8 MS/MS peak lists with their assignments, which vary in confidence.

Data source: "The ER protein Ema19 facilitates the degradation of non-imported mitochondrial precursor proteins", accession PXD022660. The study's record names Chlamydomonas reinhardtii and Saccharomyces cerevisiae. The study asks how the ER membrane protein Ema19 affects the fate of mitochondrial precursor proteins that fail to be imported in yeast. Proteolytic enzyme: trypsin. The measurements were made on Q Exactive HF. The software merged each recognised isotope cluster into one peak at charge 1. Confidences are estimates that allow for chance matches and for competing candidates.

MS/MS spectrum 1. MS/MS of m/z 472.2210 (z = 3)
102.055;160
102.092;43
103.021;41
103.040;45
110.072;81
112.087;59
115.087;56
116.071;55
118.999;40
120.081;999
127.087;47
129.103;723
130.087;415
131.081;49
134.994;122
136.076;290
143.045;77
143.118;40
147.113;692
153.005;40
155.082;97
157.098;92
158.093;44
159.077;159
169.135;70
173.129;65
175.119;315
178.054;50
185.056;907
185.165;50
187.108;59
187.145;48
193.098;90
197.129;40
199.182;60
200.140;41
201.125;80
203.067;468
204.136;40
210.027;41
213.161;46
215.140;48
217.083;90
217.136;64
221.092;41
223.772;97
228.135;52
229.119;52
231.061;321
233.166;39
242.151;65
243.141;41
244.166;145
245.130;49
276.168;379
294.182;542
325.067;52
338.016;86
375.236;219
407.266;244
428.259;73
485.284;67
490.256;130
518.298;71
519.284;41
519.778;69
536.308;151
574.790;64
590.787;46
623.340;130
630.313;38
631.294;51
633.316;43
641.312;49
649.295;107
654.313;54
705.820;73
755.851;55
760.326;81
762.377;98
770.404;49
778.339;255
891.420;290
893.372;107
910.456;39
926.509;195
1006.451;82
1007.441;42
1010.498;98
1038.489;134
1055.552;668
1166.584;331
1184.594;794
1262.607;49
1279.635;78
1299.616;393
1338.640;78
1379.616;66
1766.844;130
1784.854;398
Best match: DDEERFSELFK (secure, 99%)
Modified residues: none | Elemental formula: C62H91N15O23 | Bonds covered: 10 of 10 | Protein: Large ribosomal subunit protein uL18 (RPL5, P26321) | Precursor neutral mass: 1413.641 Da | Order not fixed by the main ion series: none
Peak labels: 120.08 F immonium, 1184.59 y9, 129.10 y1-H2O, 147.11 y1, 1055.55 y8, 294.18 y2, 203.07 a2, 130.09 y1-NH3, 1299.62 y10, 1166.58 y9-H2O, 231.06 b2, 407.27 y3, 926.51 y7, 102.06 E immonium, 536.31 y4, 623.34 y5, 217.08 internal SE, 518.30 y4-H2O, 112.09 R-NH3 immonium, 641.31 y10-H2O 2+, 770.40 y6, 519.28 y4-NH3, 204.14 y3 2+

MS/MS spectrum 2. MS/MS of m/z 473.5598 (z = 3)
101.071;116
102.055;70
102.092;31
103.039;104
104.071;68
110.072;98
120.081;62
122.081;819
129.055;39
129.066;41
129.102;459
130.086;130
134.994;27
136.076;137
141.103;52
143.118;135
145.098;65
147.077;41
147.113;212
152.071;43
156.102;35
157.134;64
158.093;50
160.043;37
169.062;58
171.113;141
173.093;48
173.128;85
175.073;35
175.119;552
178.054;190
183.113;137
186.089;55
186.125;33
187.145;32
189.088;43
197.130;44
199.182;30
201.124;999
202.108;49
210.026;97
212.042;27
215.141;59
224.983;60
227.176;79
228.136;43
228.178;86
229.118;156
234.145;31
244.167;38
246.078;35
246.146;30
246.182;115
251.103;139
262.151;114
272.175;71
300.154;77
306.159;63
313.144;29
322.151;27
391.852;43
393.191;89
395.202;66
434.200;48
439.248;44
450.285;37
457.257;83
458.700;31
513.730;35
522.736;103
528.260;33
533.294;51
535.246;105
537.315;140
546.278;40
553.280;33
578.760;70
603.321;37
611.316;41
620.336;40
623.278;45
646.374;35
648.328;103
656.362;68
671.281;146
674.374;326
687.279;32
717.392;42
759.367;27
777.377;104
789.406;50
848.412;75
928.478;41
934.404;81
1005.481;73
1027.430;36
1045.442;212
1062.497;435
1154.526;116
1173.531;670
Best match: DLQGSEDHSFRK (secure, 99%)
Modified residues: none | Elemental formula: C59H91N19O22 | Bonds covered: 8 of 11 | Precursor neutral mass: 1417.658 Da | Order not fixed by the main ion series: D1-L2, S5-E6, F10-R11
Peak labels: 201.12 a2, 1173.53 y10-NH3, 129.10 y1-H2O, 1062.50 y9, 674.37 y5, 147.11 y1, 229.12 b2, 537.32 y4, 130.09 y1-NH3, 101.07 Q immonium, 110.07 H immonium, 1005.48 y8, 102.06 E immonium, 656.36 y5-H2O, 395.20 y6 2+, 120.08 F immonium, 789.41 y6, 450.29 y3

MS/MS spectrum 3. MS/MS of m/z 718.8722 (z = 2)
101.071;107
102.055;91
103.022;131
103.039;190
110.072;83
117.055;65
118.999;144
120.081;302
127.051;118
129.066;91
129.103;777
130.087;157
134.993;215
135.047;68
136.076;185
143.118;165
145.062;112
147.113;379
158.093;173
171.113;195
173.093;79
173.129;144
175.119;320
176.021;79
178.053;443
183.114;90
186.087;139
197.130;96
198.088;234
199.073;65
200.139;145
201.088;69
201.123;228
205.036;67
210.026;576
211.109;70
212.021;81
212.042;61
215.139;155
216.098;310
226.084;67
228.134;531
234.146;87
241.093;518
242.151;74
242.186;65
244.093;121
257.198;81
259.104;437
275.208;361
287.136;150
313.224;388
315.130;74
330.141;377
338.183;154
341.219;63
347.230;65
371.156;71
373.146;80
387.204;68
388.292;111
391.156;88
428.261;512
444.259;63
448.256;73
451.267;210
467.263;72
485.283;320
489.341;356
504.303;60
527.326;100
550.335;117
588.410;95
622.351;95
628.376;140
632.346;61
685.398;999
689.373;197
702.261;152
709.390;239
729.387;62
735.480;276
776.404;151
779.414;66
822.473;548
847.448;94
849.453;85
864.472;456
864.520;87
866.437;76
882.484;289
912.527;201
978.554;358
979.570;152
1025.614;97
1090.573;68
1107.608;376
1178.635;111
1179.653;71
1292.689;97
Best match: [Carbamyl]-TNAENEFVTIKK (probable, 90%)
Modified residues: carbamylation on the N-terminus | Elemental formula: C62H101N17O22 | Bonds covered: 11 of 11 | Protein: Keratin, type II cytoskeletal 1 (KRT1, P04264) | Precursor neutral mass: 1435.730 Da | Order not fixed by the main ion series: none
Peak labels: 129.10 y1-H2O, 241.09 b2-H2O, 259.10 b2, 147.11 y1, 330.14 b3, 1107.61 y9, 275.21 y2, 978.55 y8, 489.34 y4, 120.08 F immonium, 735.48 y6, 130.09 y1-NH3, 702.26 b6, 145.06 b1, 388.29 y3, 1178.64 y10, 1292.69 y11, 588.41 y5, 102.06 E immonium, 864.52 y7, 257.20 y2-H2O, 315.13 internal NAE, 1090.57 y9-NH3

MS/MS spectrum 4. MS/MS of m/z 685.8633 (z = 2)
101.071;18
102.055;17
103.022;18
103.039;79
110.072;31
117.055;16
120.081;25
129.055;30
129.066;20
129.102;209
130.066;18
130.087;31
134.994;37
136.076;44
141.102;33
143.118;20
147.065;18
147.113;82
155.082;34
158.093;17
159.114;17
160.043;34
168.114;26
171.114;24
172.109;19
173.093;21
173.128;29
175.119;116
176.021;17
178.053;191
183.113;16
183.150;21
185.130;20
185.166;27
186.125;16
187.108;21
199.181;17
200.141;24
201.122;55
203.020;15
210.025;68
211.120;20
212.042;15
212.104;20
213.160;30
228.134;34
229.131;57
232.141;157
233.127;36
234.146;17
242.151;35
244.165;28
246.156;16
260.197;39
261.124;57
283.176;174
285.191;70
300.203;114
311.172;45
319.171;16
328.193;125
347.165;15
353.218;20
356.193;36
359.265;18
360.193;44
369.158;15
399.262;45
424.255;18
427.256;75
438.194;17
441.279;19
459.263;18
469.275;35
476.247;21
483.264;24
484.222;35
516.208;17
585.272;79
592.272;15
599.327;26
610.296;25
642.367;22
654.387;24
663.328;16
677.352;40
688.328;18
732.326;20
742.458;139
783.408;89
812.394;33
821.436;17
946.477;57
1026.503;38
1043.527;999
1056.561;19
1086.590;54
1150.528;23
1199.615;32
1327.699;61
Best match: [Carbamyl]-KGVPYVVTHDGR (probable, 90%)
Modified residues: carbamylation on the N-terminus | Elemental formula: C60H95N19O18 | Bonds covered: 10 of 11 | Protein: Small ribosomal subunit protein eS4B (RPS4B, P0CX36) | Precursor neutral mass: 1369.712 Da | Order not fixed by the main ion series: none
Peak labels: 1043.53 y9, 232.14 y2, 328.19 b3, 175.12 y1, 300.20 a3, 783.41 y7, 585.27 y5, 946.48 y8, 261.12 internal PY, 229.13 b2, 201.12 internal VT, 311.17 b3-NH3, 360.19 internal VPY, 136.08 Y immonium, 677.35 precursor-NH3 2+, 1026.50 y9-NH3, 233.13 internal PY-CO, 484.22 y4, 1199.62 y11, 110.07 H immonium, 173.13 internal VT-CO, 211.12 b2-H2O, 212.10 b2-NH3, 172.11 b1, 459.26 internal VPYV, 158.09 y1-NH3, 183.11 internal VT-H2O, 347.17 y3

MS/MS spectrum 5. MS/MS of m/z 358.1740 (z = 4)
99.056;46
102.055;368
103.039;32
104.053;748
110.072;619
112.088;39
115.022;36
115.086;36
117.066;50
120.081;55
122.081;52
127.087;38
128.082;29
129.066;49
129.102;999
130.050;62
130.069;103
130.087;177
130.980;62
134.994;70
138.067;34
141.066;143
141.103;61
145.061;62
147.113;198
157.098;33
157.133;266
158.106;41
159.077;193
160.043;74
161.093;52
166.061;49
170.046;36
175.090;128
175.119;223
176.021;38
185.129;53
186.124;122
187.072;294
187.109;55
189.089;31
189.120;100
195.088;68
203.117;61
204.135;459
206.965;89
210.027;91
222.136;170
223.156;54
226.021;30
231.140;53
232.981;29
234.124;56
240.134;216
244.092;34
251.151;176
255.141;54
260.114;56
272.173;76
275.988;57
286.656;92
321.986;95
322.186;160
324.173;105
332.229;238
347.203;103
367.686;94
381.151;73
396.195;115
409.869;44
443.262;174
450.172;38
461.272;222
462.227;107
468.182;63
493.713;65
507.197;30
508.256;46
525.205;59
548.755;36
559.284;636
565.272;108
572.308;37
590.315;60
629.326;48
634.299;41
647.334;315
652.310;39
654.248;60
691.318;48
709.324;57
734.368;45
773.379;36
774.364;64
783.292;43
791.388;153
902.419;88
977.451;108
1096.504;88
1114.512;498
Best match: MALHGEGSGEEKGK (secure, 99%)
Modified residues: none | Elemental formula: C58H96N18O22S | Bonds covered: 11 of 13 | Precursor neutral mass: 1428.667 Da | Order not fixed by the main ion series: M1-A2, G5-E6
Peak labels: 129.10 y1-H2O, 104.05 M immonium, 110.07 H immonium, 1114.51 y11, 204.14 y2, 102.06 E immonium, 647.33 y6, 187.07 internal GE, 157.13 internal AL-CO, 332.23 y3, 461.27 y4, 147.11 y1, 159.08 internal GE-CO, 130.09 y1-NH3, 251.15 internal LH, 443.26 y4-H2O, 222.14 y4-H2O 2+, 322.19 internal ALH, 791.39 y8, 175.09 a2, 186.12 y2-H2O, 396.20 y8 2+, 977.45 y10, 324.17 y6 2+, 367.69 y7 2+, 286.66 y5-H2O 2+, 1096.50 y11-H2O, 902.42 y9-H2O, 381.15 internal HGEG, 195.09 internal HG, 774.36 y8-NH3, 145.06 internal GS, 590.32 y5, 187.11 y2-NH3, 223.16 internal LH-CO, 185.13 internal AL, 231.14 y4 2+, 117.07 internal GS-CO, 629.33 y6-H2O, 734.37 y7, 409.87 y12 3+, 158.11 y3-NH3 2+, 572.31 y5-H2O, 548.76 y11-H2O 2+, 773.38 y8-H2O, 244.09 internal GEG

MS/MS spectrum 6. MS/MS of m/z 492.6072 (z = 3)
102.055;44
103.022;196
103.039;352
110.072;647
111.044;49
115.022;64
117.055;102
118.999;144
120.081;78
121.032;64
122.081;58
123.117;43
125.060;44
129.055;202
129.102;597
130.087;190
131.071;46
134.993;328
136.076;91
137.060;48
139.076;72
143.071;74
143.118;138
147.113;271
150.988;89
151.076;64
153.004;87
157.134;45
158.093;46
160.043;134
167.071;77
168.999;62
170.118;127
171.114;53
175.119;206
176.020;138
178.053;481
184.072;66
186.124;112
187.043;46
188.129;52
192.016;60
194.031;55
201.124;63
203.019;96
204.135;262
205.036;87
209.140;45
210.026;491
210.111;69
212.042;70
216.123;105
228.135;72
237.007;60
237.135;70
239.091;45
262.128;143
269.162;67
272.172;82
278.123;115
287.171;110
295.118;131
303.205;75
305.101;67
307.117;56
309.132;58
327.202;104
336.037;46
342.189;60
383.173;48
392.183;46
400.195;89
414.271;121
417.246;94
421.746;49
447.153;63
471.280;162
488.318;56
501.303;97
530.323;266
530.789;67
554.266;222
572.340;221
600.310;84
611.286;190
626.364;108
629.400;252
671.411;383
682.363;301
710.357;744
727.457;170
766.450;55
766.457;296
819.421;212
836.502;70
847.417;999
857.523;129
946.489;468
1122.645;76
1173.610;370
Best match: NARPDGVHVINVGK (secure, 99%)
Modified residues: none | Elemental formula: C63H106N22O19 | Bonds covered: 10 of 13 | Precursor neutral mass: 1474.800 Da | Order not fixed by the main ion series: N1-R3, P4-D5
Peak labels: 847.42 b8, 710.36 b7, 110.07 H immonium, 129.10 y1-H2O, 946.49 b9, 1173.61 b11, 682.36 a7, 766.46 y7, 147.11 y1, 530.32 y5, 204.14 y2, 629.40 y6, 554.27 b5, 819.42 a8, 611.29 b6, 130.09 y1-NH3, 186.12 y2-H2O, 327.20 internal VIN, 417.25 y4, 303.21 y3, 342.19 b3, 158.09 a2

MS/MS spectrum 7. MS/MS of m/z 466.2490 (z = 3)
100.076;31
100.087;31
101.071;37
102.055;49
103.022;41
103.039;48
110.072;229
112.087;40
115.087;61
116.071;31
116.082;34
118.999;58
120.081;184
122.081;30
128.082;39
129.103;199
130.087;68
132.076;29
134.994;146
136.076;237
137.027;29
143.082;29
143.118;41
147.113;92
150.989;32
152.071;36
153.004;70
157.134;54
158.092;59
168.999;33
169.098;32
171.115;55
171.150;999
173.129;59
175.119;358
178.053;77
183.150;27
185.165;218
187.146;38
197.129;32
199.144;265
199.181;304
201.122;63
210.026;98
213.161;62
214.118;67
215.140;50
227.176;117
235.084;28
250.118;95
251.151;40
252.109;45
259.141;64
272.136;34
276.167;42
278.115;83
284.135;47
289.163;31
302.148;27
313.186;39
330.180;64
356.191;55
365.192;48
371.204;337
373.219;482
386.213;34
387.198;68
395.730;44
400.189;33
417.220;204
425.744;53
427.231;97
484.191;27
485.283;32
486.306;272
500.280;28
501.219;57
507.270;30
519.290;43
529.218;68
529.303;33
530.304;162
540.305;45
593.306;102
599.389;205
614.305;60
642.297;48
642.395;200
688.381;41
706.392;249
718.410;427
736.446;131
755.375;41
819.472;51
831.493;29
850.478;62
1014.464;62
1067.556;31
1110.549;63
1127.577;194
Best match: unidentified
Precursor neutral mass: 1395.725 Da

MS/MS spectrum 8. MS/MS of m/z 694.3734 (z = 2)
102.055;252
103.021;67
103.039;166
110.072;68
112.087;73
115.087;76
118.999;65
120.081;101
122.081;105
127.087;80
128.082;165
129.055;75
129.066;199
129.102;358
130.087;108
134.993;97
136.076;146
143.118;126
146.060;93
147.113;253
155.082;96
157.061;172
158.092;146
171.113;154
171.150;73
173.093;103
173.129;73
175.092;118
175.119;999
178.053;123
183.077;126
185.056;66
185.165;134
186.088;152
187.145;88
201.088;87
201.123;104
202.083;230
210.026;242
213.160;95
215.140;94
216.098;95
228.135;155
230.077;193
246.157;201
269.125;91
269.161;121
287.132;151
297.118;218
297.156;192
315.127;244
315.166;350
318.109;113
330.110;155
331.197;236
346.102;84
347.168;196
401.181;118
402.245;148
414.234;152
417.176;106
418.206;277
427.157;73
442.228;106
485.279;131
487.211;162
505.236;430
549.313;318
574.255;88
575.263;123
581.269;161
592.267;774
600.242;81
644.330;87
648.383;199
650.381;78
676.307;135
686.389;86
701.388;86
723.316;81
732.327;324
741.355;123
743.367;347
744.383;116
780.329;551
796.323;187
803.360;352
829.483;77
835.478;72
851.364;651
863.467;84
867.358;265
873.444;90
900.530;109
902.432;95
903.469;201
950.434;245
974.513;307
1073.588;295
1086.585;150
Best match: [Carbamyl]-GTIVATKVDEPSK (probable, 90%)
Modified residues: carbamylation on the N-terminus | Elemental formula: C59H102N16O22 | Bonds covered: 7 of 12 | Protein: Mannose-1-phosphate guanyltransferase (PSA1, P41940) | Precursor neutral mass: 1386.732 Da | Order not fixed by the main ion series: G1-T2, T6-V8, D9-E10, P11-S12
Peak labels: 129.10 y1-H2O, 315.17 b3, 974.51 y9, 1073.59 y10, 147.11 y1, 102.06 E immonium, 331.20 y3, 202.08 b2, 903.47 y8, 297.16 b3-H2O, 414.23 b4, 575.26 y5, 130.09 y1-NH3, 442.23 y4-H2O